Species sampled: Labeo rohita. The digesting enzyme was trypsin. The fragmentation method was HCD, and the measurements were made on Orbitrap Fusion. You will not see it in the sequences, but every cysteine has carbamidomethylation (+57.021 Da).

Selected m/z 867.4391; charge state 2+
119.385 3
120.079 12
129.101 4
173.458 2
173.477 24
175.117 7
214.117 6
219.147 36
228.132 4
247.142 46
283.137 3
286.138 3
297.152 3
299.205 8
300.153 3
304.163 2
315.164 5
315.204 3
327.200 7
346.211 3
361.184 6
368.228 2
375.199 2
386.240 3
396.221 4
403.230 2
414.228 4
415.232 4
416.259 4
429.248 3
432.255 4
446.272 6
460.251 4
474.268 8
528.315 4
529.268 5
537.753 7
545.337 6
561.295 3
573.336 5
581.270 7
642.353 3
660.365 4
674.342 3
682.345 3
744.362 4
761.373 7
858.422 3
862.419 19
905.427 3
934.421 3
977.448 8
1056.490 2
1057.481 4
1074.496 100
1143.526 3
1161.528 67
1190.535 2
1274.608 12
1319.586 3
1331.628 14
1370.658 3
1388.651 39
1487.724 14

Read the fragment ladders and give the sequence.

The precursor at m/z 867.4391 with charge 2+ has a neutral mass of 1732.864 Da.

y ions, from the C-terminus, starting at water plus a proton (19.018):
y1 175.117: +156.099 = R
y3 416.259: +241.142 = a mass that would fit L/I + Q
y5 674.342: +258.083 = possibly E + E
y6 761.373: +87.031 = S
y7 862.419: +101.046 = T
y8 977.448: +115.029 = D
y9 1074.496: +97.048 = P
y10 1161.528: +87.032 = S
y11 1274.608: +113.080 = L/I
y12 1331.628: +57.020 = G
y13 1388.651: +57.023 = G
y14 1487.724: +99.073 = V
Delta mass, final y ion to intact peptide (MH+): 246.15 = a mass that would fit F + V

b-ion series, N-terminus onward, starting at 1.007 (a proton):
b2 247.142: +246.135 = a mass that would fit F + V
b3 346.211: +99.069 = V
b4 403.230: +57.019 = G
b5 460.251: +57.021 = G
b6 573.336: +113.085 = L/I
b7 660.365: +87.029 = S

Together the steps give (246.135 Da)VGGLSPDTS(258.083 Da)(241.142 Da)R, with each open stretch written as its mass. Leu and Ile weigh the same, so both are written L.

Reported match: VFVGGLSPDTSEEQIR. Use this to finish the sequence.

- VF: calculated 246.137, observed 246.135
- EE: calculated 258.085, observed 258.083
- QI: calculated 241.143, observed 241.142
Calculated mass 1732.863 Da; observed 1732.864 Da.

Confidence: 99%
Peaks accounted for: Imm-F = 120.079, y1 = 175.117, VGG internal = 214.117, a2 = 219.147, GGL internal = 228.132, b2 = 247.142, FVG internal = 304.163, GGLS internal = 315.164, VGGL internal = 327.200, b3 = 346.211, FVGG internal = 361.184, b4 = 403.230, y3 = 416.259, a5 = 432.255, b5 = 460.251, y9²⁺ = 537.753, a6 = 545.337, b6 = 573.336, y10²⁺ = 581.270, b7-H2O = 642.353, b7 = 660.365, y5 = 674.342, y14²⁺ = 744.362, y6 = 761.373, parent-H2O²⁺ = 858.422, y7 = 862.419, y8 = 977.448, y9-H2O = 1056.490, y9 = 1074.496, y10-H2O = 1143.526, y10 = 1161.528, y11 = 1274.608, y12 = 1331.628, y13 = 1388.651, y14 = 1487.724